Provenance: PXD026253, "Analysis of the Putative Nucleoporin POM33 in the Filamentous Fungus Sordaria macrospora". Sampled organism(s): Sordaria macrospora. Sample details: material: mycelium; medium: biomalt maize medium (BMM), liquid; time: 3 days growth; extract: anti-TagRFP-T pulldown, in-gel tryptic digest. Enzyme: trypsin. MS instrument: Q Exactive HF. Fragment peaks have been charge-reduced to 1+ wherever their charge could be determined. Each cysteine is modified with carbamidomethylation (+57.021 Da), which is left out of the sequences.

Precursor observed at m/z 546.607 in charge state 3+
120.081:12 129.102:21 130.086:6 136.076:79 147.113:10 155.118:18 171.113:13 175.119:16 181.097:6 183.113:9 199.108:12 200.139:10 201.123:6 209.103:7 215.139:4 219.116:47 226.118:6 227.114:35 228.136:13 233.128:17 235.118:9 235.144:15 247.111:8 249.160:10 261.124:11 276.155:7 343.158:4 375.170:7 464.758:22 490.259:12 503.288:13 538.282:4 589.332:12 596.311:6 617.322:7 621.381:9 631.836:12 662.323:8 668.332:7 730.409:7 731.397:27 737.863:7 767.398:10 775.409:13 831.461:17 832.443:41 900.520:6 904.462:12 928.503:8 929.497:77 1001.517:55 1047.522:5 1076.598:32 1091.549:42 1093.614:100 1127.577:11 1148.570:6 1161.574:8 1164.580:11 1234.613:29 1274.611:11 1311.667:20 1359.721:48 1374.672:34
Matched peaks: {"227.11": "y2", "668.33": "y6", "767.40": "y7", "904.46": "y8", "1001.52": "y9", "1164.58": "y10", "247.11": "b2", "375.17": "b3", "209.10": "y2-H2O", "1374.67": "y12-NH3", "183.11": "b2-CH4SO", "219.12": "a2", "662.32": "int PHVQEA", "136.08": "imm. Y"}
Peptide: M(ox)VQVYPHVQEAIHA 99%
Modified residues: oxidation on M1
Formula: C73H112N20O21S
Calculated monoisotopic mass: 1636.8032 Da
Explained intensity: 28%
Bonds covered: 8 of 13
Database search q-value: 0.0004
Precursor neutral mass: 1636.799 Da